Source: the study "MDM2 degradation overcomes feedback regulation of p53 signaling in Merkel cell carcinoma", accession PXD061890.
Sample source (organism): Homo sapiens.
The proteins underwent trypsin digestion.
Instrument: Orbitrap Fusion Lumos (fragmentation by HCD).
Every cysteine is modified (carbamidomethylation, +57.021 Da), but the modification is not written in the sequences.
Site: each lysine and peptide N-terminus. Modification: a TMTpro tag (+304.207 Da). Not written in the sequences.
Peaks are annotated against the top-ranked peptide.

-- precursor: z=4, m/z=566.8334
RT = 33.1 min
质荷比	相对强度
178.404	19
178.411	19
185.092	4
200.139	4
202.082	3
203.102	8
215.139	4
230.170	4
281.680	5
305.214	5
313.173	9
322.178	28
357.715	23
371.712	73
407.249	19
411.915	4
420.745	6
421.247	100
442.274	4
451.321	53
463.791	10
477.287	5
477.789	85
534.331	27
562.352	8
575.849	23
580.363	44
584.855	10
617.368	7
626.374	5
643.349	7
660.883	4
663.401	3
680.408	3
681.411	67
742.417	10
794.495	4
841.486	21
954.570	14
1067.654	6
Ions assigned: y1 +K = 451.321; y2 +E = 580.363; y3 +T = 681.411; y4 +I = 794.495; b1 +H = 442.274; b3 +SN = 643.349; b3^2 = 322.178; b4 +V = 742.417; b4^2 = 371.712; b5 +V = 841.486; b5^2 = 421.247; b6 +I = 954.570; b6^2 = 477.789; b7 +L = 1067.654; b7^2 = 534.331; b8^2 +T = 584.855; y2-H2O = 562.352; y2-H2O^2 = 281.680; y3-H2O = 663.401; b3-H2O^2 = 313.173; b8-H2O^2 = 575.849; b9-H2O^2 = 626.374; internal TT-H2O = 185.092; internal SN = 202.082; internal TT = 203.102; internal LT = 215.139; intact tag = 305.214
Sequence: HSNVVILTTSNITEK - confident, 99%
Mods: only the fixed ones
Molecular formula: C87[13C]14H172N22[15N]4O31
Matched intensity: 84%
Species: Homo sapiens